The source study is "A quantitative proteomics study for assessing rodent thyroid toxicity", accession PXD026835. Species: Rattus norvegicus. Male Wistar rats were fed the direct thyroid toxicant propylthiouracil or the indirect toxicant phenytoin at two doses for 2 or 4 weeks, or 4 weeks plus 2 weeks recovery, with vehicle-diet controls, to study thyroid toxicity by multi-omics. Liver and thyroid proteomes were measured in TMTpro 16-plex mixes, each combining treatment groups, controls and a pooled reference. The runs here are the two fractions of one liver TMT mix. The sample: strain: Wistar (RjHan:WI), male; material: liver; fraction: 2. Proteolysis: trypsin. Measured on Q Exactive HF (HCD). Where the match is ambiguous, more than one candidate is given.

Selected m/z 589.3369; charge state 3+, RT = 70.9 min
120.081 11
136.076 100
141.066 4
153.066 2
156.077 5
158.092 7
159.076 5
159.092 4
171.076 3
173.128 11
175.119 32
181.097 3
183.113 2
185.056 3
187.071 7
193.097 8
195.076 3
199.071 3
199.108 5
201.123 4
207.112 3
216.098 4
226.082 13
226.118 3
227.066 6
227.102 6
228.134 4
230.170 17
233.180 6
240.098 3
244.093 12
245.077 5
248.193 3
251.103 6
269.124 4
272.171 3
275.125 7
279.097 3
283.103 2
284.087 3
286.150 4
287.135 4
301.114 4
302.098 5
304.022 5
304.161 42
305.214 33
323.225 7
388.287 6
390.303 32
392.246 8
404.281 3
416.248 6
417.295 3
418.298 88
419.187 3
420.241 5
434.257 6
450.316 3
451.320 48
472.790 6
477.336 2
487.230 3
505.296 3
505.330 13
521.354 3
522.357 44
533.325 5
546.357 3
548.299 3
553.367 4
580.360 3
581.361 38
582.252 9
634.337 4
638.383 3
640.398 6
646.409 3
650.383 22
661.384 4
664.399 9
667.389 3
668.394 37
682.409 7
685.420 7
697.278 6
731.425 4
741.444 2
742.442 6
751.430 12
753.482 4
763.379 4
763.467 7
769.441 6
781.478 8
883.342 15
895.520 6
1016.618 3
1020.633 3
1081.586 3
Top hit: [TMTpro]-IYSINEGYAK[TMTpro], very high
Error: -1.1 ppm
Intensity explained: 59%
Backbone bonds with an ion: 9 of 9
Peptide ends: one end was not made by the enzyme
Assignments:
mz,ion
136.076,Imm-Y
159.076,EG-CO internal
173.128,SI-CO internal
183.113,SI-H2O internal
187.071,EG internal
201.123,SI internal
216.098,NE-CO internal
226.082,NE-H2O internal
228.134,IN internal
244.093,NE internal
251.103,YS internal
283.103,NEG-H2O internal
301.114,NEG internal
305.214,whole tag
390.303,a1
418.298,b1
451.320,y1
505.330,y2-NH3
522.357,y2
553.367,a2
581.361,b2
640.398,a3
650.383,b3-H2O
668.394,b3
685.420,y3
742.442,y4
753.482,a4
763.467,b4-H2O
781.478,b4
895.520,b5
1081.586,b7